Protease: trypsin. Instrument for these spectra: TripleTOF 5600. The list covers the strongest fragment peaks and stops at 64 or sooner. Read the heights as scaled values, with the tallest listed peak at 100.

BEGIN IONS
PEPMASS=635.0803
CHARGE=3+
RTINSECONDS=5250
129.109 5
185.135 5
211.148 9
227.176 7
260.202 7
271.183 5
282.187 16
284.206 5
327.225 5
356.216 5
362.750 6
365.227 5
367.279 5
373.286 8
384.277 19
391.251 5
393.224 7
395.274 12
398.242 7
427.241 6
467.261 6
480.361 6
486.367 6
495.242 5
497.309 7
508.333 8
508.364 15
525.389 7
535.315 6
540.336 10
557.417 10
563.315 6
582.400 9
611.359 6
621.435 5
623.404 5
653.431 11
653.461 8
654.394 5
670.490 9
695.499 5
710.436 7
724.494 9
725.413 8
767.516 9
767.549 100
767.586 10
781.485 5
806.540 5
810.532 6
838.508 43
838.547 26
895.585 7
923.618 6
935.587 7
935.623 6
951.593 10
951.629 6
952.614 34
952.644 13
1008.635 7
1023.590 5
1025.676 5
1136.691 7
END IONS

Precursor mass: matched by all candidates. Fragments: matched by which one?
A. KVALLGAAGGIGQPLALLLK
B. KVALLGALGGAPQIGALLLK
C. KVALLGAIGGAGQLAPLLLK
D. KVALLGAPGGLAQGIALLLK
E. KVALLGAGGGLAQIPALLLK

A.

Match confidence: 99%
Marked peaks:
* 767.549 = y7
* 838.508 = b10
* 952.614 = y9
* 384.277 = y7^2+
* 653.431 = b7
* 951.593 = b11
* 211.148 = b2-NH3
* 582.400 = b6
* 670.490 = y6
* 373.286 = y3
* 653.461 = y6-NH3
* 1136.691 = b13
* 227.176 = LL internal
* 895.585 = y8
* 935.587 = y9-NH3
* 1008.635 = b12
* 260.202 = y2
* 486.367 = y4
* 621.435 = PLALLL internal
* 327.225 = b7^2+
* 391.251 = b9^2+
* 781.485 = b9